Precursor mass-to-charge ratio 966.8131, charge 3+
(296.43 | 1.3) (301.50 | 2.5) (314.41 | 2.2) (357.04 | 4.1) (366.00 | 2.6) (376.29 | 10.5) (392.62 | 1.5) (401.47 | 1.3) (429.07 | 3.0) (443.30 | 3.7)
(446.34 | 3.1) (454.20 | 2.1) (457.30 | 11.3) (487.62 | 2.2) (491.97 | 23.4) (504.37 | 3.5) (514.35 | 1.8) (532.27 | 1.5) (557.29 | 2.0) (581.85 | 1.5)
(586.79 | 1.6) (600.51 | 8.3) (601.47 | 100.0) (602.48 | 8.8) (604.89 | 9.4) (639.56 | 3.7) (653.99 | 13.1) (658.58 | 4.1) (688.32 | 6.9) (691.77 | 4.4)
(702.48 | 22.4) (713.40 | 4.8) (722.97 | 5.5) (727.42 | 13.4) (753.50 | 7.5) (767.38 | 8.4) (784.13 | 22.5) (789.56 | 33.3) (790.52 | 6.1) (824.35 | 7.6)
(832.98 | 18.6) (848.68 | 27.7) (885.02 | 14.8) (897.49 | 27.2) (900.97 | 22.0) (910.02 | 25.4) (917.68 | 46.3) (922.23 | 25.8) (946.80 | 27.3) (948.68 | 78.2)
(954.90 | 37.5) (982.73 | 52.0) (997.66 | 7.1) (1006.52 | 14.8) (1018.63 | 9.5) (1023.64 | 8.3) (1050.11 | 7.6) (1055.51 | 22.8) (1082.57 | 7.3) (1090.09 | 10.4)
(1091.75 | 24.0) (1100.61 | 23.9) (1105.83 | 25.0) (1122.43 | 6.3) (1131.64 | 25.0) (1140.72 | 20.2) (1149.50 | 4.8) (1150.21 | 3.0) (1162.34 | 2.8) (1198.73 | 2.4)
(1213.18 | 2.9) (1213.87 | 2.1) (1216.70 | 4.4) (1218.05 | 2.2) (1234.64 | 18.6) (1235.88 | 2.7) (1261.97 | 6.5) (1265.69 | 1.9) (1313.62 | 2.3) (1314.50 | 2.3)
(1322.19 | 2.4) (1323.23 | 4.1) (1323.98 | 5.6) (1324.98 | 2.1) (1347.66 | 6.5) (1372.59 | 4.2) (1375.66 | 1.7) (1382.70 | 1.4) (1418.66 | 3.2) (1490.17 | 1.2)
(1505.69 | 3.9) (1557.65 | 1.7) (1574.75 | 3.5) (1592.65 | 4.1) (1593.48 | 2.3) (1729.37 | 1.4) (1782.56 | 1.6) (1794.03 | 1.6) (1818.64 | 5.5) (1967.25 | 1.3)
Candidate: (+229.16)-AQQRAES(+79.97)PESSAIESTQSTPQK(+229.16)
Reliability: firm
Modifications: a TMT 6/10/11-plex tag on the N-terminus, phosphorylation on S7 and a TMT 6/10/11-plex tag on K22
Molecular formula: C111[13C]8H199N32[15N]2O47P
Explained intensity: 63%
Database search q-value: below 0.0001
Measured neutral mass: 2897.417 Da
Order not fixed by the main ion series: A1-Q3, A5-E6, P8-E9
Ions assigned:
| m/z | ion |
|---|---|
| 376.29 | y1 |
| 504.37 | y2 |
| 601.47 | y3 |
| 702.48 | y4 |
| 789.56 | y5 |
| 917.68 | y6 |
| 1018.63 | y7 |
| 1105.83 | y8 |
| 1234.64 | y9 |
| 1347.66 | y10 |
| 1418.66 | y11 |
| 1505.69 | y12 |
| 753.50 | y12++ |
| 910.02 | y15++ |
| 557.29 | b3 |
| 713.40 | b4 |
| 457.30 | b6++ |
| 653.99 | b9++ |
| 832.98 | b13++ |
| 1794.03 | b14 |
| 897.49 | b14++ |
| 1055.51 | b17++ |
| 1216.70 | y9-H2O |
| 900.97 | y15-H2O++ |
| 491.97 | b7-H3PO4++ |
| 604.89 | b9-H3PO4++ |
| 1382.70 | b11-H3PO4 |
| 691.77 | b11-H3PO4++ |
| 727.42 | b12-H3PO4++ |
| 784.13 | b13-H3PO4++ |
| 848.68 | b14-H3PO4++ |
| 1006.52 | b17-H3PO4++ |
| 1050.11 | b18-H3PO4++ |
| 1090.09 | b18-H2O++ |
| 1100.61 | b19-H3PO4++ |
| 1140.72 | b19-H2O++ |
| 1213.18 | b21-H3PO4++ |
| 767.38 | b12-H2O++ or b5-NH3 |
| 982.73 | b16-H2O++ or b7-H3PO4 |
| 602.48 | y3 isotope |
| 790.52 | y5 isotope |

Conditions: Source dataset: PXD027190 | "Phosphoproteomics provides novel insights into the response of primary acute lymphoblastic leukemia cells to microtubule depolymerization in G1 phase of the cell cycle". Sample species: Homo sapiens. Experimental condition: strain: ALL-5 primary acute lymphoblastic leukemia cells; material: cells (G1 phase, elutriated); health: acute lymphoblastic leukemia; medium: Iscove's Modified Dulbecco's Medium with supplements; extract: phosphopeptide enriched (TiO2 and Fe-NTA). Proteins were digested with trypsin. The experiment used Orbitrap Fusion Lumos as its mass spectrometer. Fragments were measured at unit resolution, so match them within 0.5 m/z.